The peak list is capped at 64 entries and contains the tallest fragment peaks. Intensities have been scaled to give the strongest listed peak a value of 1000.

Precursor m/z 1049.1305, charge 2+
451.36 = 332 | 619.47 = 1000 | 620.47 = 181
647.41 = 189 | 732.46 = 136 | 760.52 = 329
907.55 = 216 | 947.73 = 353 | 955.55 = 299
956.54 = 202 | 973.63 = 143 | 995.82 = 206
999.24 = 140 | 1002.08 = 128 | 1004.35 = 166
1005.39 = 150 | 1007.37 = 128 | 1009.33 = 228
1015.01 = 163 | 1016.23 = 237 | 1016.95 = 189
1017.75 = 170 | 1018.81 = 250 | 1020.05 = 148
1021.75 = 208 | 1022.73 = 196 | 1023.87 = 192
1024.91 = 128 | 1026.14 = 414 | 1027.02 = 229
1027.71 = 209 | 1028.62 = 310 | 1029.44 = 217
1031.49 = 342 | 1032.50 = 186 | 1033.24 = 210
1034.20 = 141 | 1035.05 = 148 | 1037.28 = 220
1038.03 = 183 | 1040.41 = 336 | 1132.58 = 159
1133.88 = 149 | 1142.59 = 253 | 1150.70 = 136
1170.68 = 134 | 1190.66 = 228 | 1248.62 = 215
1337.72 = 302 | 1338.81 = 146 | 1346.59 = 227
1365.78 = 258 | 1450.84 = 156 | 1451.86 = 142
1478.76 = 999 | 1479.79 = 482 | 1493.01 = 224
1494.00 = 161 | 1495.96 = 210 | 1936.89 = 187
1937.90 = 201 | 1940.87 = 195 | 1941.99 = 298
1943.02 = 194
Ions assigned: 451.36 y1 +K[TMTpro] | 732.46 y4 +IPA | 947.73 y6 +TN | 1190.66 y9 +GSV | 1337.72 y10 +F | 1450.84 y11 +I | 647.41 b3 +[TMTpro]-TQL | 760.52 b4 +I | 907.55 b5 +F | 1150.70 b8 +GSV | 1365.78 b10 +TN | 1478.76 b11 +I | 619.47 y3 or a3 | 1040.41 parent-H2O 2+ | 1338.81 y10 iso1 | 1451.86 y11 iso1 | 1479.79 b11 iso1
Best match: [TMTpro]-TQLIFGSVTNIPAK[TMTpro]
Confidence: 99%
Mods: a TMTpro tag on the N-terminus and a TMTpro tag on K14 | Elemental formula: C84[13C]14H163N19[15N]4O26 | Error: -1.3 ppm | Bond coverage: 7 of 13 | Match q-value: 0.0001 | Organism: Homo sapiens | Precursor neutral mass: 2096.246 Da

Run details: organism=Homo sapiens. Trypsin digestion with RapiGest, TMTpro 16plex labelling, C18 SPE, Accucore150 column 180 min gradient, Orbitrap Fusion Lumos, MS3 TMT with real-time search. The peptides come from proteins digested with trypsin. Mass spectrometer Orbitrap Fusion Lumos, fragmentation CID. The fragment scans are low resolution (about ±0.5 m/z).